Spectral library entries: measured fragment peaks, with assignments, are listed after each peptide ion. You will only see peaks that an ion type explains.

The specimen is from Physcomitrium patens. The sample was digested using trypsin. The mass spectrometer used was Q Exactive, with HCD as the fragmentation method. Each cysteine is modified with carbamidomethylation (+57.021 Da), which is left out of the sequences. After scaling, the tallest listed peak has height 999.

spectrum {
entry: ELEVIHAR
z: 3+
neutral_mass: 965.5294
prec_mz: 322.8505
Ion m/z  intensity  ion
102.06  388  a1
110.07  401  H immonium
112.09  35  R-NH3 immonium
158.09  29  y1-NH3
175.12  251  y1
185.16  192  int VI-CO
192.11  999  y3 2+
201.12  429  int EV-CO
209.10  43  int HA
211.11  33  int EV-H2O
213.16  31  int VI
215.14  208  a2
225.12  87  b2-H2O
229.12  74  int EV
243.13  34  b2
246.16  558  y2
248.65  489  y4 2+
251.15  80  int IH
279.83  33  y7 3+
298.19  192  y5 2+
342.20  26  int LEV
353.70  609  y6-H2O 2+
362.71  64  y6 2+
366.19  66  y3-NH3
383.21  822  y3
479.27  43  y4-NH3
496.30  433  y4
595.37  72  y5
}
Reliability: very strong, 99%